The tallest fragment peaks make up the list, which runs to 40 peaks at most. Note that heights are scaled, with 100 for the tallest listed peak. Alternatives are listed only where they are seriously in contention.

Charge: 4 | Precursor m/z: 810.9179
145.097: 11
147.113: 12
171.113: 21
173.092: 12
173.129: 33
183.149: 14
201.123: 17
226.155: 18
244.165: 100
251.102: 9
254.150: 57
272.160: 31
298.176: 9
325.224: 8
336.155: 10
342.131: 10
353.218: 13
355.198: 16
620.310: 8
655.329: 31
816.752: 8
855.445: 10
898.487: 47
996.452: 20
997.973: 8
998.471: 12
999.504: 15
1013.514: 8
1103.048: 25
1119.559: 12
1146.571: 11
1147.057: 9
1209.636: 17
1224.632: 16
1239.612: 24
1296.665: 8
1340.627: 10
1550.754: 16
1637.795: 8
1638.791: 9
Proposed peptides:
#1 GITVTAYSPLGSPDRPW[Trp->Kynurenin]AKPEDPSLLEDPK (35%)
Peak assignments:
145.097 internal TA-CO
147.113 y1
171.113 b2
173.092 internal TA
173.129 internal TV-CO
201.123 internal TV
226.155 y2-H2O
244.165 y2
251.102 internal YS
254.150 b3-H2O
272.160 b3
298.176 internal SPL
336.155 internal TAY
342.131 internal PED
353.218 b4-H2O
355.198 internal KPE
620.310 y11^2
655.329 internal PSLLED
816.752 y22^3
898.487 y8
1013.514 y9
1119.559 y20^2
1224.632 y22^2
1239.612 y11

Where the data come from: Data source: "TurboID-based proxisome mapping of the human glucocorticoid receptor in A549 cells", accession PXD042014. The sample comes from Homo sapiens. Sample conditions: strain: A549; material: cells; extract: streptavidin pull-down of biotinylated proteins. Proteolysis: trypsin. Measured on Q Exactive HF (HCD).